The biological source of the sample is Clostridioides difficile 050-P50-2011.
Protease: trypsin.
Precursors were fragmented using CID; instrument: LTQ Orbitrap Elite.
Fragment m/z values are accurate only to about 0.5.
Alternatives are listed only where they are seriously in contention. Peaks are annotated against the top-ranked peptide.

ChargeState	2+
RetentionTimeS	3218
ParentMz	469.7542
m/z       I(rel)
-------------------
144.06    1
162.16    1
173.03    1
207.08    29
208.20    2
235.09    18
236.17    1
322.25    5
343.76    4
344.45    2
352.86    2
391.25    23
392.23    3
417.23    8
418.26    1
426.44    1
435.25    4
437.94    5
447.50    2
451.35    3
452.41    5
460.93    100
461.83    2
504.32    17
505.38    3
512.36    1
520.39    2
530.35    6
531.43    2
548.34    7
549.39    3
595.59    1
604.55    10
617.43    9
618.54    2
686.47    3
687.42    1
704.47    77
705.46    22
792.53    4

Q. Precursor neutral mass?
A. In daltons, 937.494, from (m/z − 1.00728) × 2.

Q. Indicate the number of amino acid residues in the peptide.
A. Length: 8 residues.

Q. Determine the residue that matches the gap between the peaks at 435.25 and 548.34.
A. The residue mass of leucine or isoleucine (L/I) is 113.08, which matches the gap of 113.09.

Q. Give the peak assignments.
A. 391.25 = y3; 504.32 = y4; 617.43 = y5; 704.47 = y6; 235.09 = b2; 322.25 = b3; 435.25 = b4; 548.34 = b5; 792.53 = b7; 686.47 = y6-H2O; 343.76 = y6-H2O++; 417.23 = b4-H2O; 530.35 = b5-H2O; 207.08 = a2; 460.93 = parent-H2O++; 392.23 = y3 iso1; 418.26 = b4-H2O iso1; 505.38 = y4 iso1; 531.43 = b5-H2O iso1; 549.39 = b5 iso1; 618.54 = y5 iso1; 705.46 = y6 iso1

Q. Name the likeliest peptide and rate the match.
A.
  SFSLLPM[Oxidation]K [almost certain]

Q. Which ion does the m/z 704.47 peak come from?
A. The ion observed at m/z 704.47 is y6. It represents the last 6 residues (SLLPMK), charge 1+.

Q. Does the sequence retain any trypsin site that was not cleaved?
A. Zero missed sites.

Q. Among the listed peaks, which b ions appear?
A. b2, b3, b4, b5 and b7.